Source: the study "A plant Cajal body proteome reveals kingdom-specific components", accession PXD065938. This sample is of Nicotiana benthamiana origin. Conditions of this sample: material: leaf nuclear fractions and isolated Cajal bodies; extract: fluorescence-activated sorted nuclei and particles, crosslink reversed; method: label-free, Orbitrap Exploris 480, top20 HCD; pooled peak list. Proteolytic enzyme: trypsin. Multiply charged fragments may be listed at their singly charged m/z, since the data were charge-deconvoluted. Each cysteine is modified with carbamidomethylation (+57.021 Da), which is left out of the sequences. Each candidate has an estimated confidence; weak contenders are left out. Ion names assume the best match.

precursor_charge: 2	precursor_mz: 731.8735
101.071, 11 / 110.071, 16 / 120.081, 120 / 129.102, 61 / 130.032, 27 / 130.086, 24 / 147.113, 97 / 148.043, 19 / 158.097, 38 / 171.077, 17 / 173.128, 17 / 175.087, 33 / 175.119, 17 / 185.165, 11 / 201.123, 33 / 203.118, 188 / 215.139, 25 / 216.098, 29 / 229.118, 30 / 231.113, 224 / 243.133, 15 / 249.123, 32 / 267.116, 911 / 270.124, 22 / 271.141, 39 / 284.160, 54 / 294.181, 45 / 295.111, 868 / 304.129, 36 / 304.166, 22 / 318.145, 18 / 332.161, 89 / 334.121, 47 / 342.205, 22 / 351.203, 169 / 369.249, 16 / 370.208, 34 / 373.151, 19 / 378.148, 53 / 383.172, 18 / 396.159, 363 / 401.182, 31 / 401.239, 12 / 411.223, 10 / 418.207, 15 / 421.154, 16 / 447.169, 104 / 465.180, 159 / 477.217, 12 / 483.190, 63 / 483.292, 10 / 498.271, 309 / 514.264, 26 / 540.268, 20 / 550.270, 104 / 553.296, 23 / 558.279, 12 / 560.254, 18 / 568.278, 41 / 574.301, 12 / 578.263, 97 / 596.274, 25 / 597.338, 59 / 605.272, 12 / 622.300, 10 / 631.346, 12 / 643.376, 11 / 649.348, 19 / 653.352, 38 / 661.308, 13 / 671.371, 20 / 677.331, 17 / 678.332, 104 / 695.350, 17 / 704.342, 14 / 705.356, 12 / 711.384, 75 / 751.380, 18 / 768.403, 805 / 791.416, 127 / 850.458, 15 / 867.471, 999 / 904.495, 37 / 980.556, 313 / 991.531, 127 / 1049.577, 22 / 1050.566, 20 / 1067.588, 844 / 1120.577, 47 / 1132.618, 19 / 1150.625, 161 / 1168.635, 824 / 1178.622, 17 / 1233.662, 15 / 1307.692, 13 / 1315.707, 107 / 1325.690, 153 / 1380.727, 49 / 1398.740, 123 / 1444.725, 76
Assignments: y8 867.471, a2 267.116, b2 295.111, y10 1067.588, y11 1168.635, y7 768.403, b3 396.159, y9 980.556, y4 498.271, b2-64 231.113, y3 351.203, y11-18 1150.625, b4-18 465.180, imm(F) 120.081, y12 1315.707, y1 147.113, b5-18 578.263, b3-64 332.161, y6 711.384, b4 483.190, y1-18 129.102, y5 597.338, b3-18 378.148, y2 294.181, a5 568.278, internal VGN 271.141, internal VGNV 370.208, internal SI 201.123, internal FT 249.123, b5 596.274, y1-17 130.086, internal VFG 304.166, y10-18 1049.577, y10-17 1050.566, y12-18^2 649.348, y7-17 751.380, internal SI-28 173.128, b6 695.350, b6-18 677.331, internal GNVF 418.207, b6-64 631.346, internal TSIV 401.239
ID: M(ox)FTSIVGNVFGFK - near certain, 99%
Modifications: oxidation on M1; Elemental formula: C69H103N15O18S; Monoisotopic mass: 1461.7326 Da; Precursor mass error: -0.1 ppm; Explained intensity: 79%; Cleavages seen: 12 of 12; Precursor neutral mass: 1461.732 Da; Specificity: one end was not made by the enzyme; Stretches of unproven order: none